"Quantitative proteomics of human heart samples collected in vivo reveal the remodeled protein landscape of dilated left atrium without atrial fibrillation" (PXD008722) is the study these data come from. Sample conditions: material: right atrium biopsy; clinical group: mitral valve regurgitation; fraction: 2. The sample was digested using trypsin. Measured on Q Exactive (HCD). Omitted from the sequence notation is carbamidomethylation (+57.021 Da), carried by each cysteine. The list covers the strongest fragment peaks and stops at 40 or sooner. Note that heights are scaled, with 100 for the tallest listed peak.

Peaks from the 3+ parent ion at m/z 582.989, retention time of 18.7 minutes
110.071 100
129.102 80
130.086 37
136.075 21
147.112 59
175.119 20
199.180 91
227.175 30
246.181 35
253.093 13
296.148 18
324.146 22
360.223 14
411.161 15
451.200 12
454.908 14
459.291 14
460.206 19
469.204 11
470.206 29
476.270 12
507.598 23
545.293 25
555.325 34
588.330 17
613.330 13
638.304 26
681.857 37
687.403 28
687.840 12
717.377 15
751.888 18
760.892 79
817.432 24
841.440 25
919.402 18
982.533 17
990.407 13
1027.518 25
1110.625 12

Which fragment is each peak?
147.112 = y1 +K | 246.181 = y2 +V | 360.223 = y3 +N | 459.291 = y4 +V | 588.330 = y5 +E | 687.403 = y6 +V | 982.533 = y9 +GTH | 1110.625 = y10 +K | 613.330 = y11++ +D | 681.857 = y12++ +H | 717.377 = y13++ +A | 760.892 = y14++ +S | 507.598 = y14+++ | 817.432 = y15++ +L | 545.293 = y15+++ | 227.175 = b2 +IL | 129.102 = y1-H2O | 130.086 = y1-NH3 | 751.888 = y14-H2O++ | 199.180 = a2 | 253.093 = internal-HD | 411.161 = internal-SAHD | 110.071 = imm H

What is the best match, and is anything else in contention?
ILSAHDKGTHVEVNVK
Certainty: confident
Other candidates: none